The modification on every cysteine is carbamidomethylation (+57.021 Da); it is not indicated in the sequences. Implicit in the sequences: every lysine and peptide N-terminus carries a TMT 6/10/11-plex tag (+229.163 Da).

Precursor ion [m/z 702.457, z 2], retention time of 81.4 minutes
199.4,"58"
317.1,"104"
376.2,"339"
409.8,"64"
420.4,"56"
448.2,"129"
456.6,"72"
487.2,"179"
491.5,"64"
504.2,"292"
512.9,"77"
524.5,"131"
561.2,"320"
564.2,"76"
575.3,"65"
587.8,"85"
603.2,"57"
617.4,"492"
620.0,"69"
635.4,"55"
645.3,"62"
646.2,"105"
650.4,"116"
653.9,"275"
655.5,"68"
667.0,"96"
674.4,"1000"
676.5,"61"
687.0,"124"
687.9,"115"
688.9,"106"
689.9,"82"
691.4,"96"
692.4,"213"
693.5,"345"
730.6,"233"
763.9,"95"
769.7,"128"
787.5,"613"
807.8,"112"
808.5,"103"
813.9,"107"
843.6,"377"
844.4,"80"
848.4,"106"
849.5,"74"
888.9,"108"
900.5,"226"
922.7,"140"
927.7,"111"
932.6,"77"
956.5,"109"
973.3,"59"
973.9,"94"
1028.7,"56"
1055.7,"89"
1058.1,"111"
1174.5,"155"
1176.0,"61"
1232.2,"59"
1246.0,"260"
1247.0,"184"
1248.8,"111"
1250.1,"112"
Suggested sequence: SMLLLLQK
Est. probability: 99%
Molecular formula: C59[13C]8H120N12[15N]2O15S; Theoretical neutral mass: 1402.8987 Da; Intensity explained: 49%; Bond coverage: 7 of 7; Organism: Mus musculus
Assigned peaks: 317.1 (b1), 376.2 (y1), 448.2 (b2), 487.2 (y2-NH3), 504.2 (y2), 561.2 (b3), 617.4 (y3), 674.4 (b4), 693.5 (prec-H2O^2+), 730.6 (y4), 787.5 (b5), 843.6 (y5), 844.4 (y5 M+1), 900.5 (b6), 1028.7 (b7)

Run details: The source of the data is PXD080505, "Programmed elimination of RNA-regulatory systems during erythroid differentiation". Species in the dataset: Homo sapiens and Mus musculus. Sample details: material: sorted blood reticulocytes; method: TMT multiplexed, SPS-MS3 with FAIMS; fraction: BPRP fraction 05. Proteins were subjected to digestion with trypsin. The technique used to fragment the peptides was CID. MS2 resolution: low (0.5 m/z tolerance).